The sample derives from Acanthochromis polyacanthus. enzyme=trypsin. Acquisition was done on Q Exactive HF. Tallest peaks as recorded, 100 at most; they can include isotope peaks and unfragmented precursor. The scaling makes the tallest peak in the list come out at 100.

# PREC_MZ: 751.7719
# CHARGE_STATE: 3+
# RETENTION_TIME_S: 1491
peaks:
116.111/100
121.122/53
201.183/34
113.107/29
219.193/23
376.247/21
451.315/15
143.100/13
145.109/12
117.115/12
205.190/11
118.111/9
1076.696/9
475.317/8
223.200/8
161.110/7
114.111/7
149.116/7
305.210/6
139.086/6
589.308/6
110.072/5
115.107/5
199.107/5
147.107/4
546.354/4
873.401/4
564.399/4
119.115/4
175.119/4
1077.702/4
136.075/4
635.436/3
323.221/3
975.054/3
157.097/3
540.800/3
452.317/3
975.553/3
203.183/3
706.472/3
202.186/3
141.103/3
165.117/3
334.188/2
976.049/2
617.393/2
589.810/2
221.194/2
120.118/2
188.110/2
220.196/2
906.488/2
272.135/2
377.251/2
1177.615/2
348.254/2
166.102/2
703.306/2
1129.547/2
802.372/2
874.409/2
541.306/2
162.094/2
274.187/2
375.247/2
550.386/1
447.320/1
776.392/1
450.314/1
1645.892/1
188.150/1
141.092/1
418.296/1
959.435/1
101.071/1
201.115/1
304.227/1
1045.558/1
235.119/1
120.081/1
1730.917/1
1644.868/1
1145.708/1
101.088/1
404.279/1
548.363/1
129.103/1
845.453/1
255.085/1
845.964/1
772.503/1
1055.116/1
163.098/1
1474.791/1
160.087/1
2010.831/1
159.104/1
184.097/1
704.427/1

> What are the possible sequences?
(itraq8)-AVAASSDRN(deam)GISLAALK(itraq8)
Posterior probability: 0.99
Lower-ranked matches: none

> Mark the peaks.
113.11 tag reporter, 114.11 tag reporter, 115.11 tag reporter, 116.11 tag reporter, 117.12 tag reporter, 118.11 tag reporter, 119.12 tag reporter, 120.12 tag reporter, 121.12 tag reporter, 274.19 y2-NH3²⁺, 305.21 whole tag, 348.25 a1, 376.25 b1, 377.25 b1+i, 447.32 a2, 451.32 y1, 452.32 y1+i, 475.32 b2, 546.35 b3, 564.40 y2, 589.31 b9²⁺, 589.81 b9²⁺+i, 617.39 b4, 635.44 y3, 704.43 b5, 706.47 y4, 845.45 b15²⁺, 906.49 b7, 1045.56 b8-NH3, 1076.70 y8, 1077.70 y8+i, 1177.62 b9

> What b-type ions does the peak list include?
b1, b2, b3, b4, b5, b7, b9 and b15.